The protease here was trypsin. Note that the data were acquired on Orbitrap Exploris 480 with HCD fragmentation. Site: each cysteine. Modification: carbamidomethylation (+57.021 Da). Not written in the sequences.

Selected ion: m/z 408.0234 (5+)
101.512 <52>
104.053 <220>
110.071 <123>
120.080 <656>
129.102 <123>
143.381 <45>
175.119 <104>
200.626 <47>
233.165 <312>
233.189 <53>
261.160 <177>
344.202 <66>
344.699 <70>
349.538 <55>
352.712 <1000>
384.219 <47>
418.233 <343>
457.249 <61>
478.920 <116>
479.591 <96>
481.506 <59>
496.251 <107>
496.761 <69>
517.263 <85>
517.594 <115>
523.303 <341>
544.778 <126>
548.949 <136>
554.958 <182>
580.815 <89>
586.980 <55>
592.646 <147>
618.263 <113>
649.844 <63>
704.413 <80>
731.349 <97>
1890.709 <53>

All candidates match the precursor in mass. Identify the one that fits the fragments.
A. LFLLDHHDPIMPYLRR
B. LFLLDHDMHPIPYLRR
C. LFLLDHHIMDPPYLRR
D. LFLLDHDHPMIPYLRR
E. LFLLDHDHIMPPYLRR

A
b and y ions matched: 13 for A, 8 for B, 9 for C, 11 for D and 10 for E.

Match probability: 0.99
Interpreted peaks: 175.119: y1; 704.413: y5; 352.712: y5++; 418.233: y6++; 523.303: y8++; 580.815: y9++; 478.920: y11+++; 517.263: y12+++; 554.958: y13+++; 592.646: y14+++; 261.160: b2; 496.251: b8++; 544.778: b9++; 344.202: y5-NH3++; 233.165: a2; 104.053: imm M; 110.071: imm H; 120.080: imm F; 517.594: y12+++ isotope